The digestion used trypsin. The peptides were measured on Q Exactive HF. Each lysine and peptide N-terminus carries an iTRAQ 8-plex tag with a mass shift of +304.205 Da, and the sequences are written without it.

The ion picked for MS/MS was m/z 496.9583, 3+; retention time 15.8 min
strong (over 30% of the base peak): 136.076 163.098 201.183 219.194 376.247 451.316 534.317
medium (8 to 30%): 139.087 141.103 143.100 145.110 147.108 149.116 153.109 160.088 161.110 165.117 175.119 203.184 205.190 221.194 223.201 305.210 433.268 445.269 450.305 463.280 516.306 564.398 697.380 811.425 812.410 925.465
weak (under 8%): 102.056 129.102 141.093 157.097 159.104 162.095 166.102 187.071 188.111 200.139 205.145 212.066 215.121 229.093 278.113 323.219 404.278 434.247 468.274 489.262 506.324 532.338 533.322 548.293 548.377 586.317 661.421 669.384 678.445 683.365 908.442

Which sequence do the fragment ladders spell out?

The neutral mass calculated from the precursor m/z 496.9583 and charge 3+ is 1487.853 Da.

From the C-terminus, the y series, with water plus one proton (19.018) as its origin:
y1 451.316: +432.298 = K(+304.21)
y2 564.398: +113.082 = L/I
y3 678.445: +114.047 = N
MH+ minus the last y ion: 810.42 = a gap of unknown composition

Reading from the N-terminal end, the b series starts at a proton (1.007):
b1 376.247: +375.240 = A with the terminal +304.21
b2 463.280: +87.033 = S
b3 534.317: +71.037 = A
b4 697.380: +163.063 = Y
b5 811.425: +114.045 = N
b6 925.465: +114.040 = N
What is left from the last b ion to MH+ less water: 545.38 = perhaps K(+304.21) + L/I (order unknown)

The matching peptide is ASAYNNLK; 1487.856 Da is its calculated mass. The mass differences alone cannot distinguish L from I.

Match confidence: 0.99
Labelled peaks: 136.08: immonium Y | 229.09: int(NN) | 278.11: int(YN) | 305.21: cleaved tag | 376.25: b1 | 445.27: b2-H2O | 451.32: y1 | 463.28: b2 | 506.32: a3 | 516.31: b3-H2O | 534.32: b3 | 564.40: y2 | 661.42: y3-NH3 | 669.38: a4 | 678.45: y3 | 697.38: b4 | 811.43: b5 | 908.44: b6-NH3 | 925.47: b6